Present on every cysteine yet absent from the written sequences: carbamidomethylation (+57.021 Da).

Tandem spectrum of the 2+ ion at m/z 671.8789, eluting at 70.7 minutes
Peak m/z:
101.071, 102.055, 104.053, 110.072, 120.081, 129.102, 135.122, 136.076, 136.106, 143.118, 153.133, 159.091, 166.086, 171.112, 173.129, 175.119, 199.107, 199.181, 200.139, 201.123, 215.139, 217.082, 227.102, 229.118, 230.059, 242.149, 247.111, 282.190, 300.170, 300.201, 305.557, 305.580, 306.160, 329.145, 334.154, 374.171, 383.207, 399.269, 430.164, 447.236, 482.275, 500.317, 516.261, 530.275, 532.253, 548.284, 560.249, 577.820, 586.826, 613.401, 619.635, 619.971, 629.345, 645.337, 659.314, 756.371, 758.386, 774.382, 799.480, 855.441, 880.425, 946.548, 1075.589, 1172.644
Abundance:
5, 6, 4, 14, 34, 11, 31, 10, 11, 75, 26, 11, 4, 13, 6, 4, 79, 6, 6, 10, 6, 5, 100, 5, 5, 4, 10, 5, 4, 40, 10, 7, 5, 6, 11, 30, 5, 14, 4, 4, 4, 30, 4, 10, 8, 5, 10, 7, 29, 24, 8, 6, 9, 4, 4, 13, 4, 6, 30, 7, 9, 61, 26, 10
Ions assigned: int. PE (227.10), int. PE-CO (199.11), a2 (143.12), y7 (946.55), y2 (300.20), imm(F) (120.08), y1-H2O (135.12), y4 (500.32), y6 (799.48), int. PEF (374.17), y9++ (586.83), y8 (1075.59), y1 (153.13), y5 (613.40), y3 (399.27), b2 (171.11), imm(W) (159.09), y1-NH3 (136.11), int. FW (334.15), int. TV (201.12), int. PEFW (560.25), y9 (1172.64), y9-H2O++ (577.82), int. TV-CO (173.13), imm(E) (102.06), int. PEFWLT (774.38), int. LT (215.14), int. FW-CO (306.16), y2-H2O (282.19), int. FWLT (548.28), int. FWL (447.24), int. WL (300.17)
Call: GIPEFWLTVFK(+6)
Posterior probability: 99%
Modifications: a heavy SILAC label on K11; Formula: C62[13C]6H97N13O15; Matched intensity: 78%; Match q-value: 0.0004; Protein: Nucleosome assembly protein 1-like 1 (Nap1l1, P28656); Protein's organism: Mus musculus; Order taken from the database: G1-I2

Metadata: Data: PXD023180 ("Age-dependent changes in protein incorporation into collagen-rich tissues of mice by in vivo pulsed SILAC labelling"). The sample is from Mus musculus. Experimental condition: treatment: pulsed SILAC heavy lysine diet. The protein sample was treated with trypsin for digestion. How were the ions fragmented? By HCD.